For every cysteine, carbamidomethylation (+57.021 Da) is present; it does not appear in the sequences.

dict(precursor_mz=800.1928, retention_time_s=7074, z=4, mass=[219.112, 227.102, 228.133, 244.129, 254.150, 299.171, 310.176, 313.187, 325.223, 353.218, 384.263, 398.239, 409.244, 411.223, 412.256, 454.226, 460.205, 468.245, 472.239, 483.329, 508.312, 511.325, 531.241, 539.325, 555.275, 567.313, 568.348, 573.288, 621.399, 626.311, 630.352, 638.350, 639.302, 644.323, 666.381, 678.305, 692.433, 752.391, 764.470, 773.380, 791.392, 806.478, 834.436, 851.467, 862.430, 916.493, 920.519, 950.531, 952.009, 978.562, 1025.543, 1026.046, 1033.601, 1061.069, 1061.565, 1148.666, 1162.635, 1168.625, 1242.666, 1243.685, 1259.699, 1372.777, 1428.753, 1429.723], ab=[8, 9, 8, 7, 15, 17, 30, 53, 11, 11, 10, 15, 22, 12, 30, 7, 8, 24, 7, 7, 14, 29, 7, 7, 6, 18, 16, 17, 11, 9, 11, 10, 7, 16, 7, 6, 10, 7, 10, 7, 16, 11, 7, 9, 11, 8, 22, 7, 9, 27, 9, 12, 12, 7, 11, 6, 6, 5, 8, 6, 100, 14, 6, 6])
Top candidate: IAQVVGPVVDVAFATDDKLPEINNALVVYK
Match probability: 99%
Alternatives: n/a
Modifications: none
Error: +1.2 ppm
Share of listed intensity explained: 73%
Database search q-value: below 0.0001
From protein: ATP synthase subunit beta (atpD, P95789)
Taxon: Streptococcus mutans
Fragment matches: y2 at 310.176 | y3 at 409.244 | y4 at 508.312 | y5 at 621.399 | y6 at 692.433 | y7 at 806.478 | y8 at 920.519 | y9 at 1033.601 | y10 at 1162.635 | y11 at 1259.699 | y11 2+ at 630.352 | y12 at 1372.777 | y16 2+ at 916.493 | y17 2+ at 952.009 | y18 2+ at 1025.543 | y19 2+ at 1061.069 | b3 at 313.187 | b4 at 412.256 | b5 at 511.325 | b6 at 568.348 | b8 at 764.470 | b10 at 978.562 | b12 at 1148.666 | y11-NH3 at 1242.666 | a4 at 384.263 | a5 at 483.329 | int(AF) at 219.112 | int(PE) at 227.102 | int(QV) at 228.133 | int(DK) at 244.129 | int(VGP) at 254.150 | int(AQV) at 299.171 | int(VVGP) at 353.218 | int(AQVV) at 398.239 | int(PVVD) at 411.223 | int(PEIN) at 454.226 | int(TDDK) at 460.205 | int(DDKL) at 472.239 | y18 2+ iso1 at 1026.046 | y19 2+ iso1 at 1061.565

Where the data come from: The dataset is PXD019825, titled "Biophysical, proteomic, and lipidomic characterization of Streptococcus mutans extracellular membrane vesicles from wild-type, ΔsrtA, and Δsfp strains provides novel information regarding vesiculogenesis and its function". Sample source (organism): Streptococcus mutans serotype C. The sample: material: cytoplasmic membrane; medium: Terleckyj defined medium; genotype: srtA deletion. The enzyme used for digestion was trypsin. Mass spectrometer used: Q Exactive HF.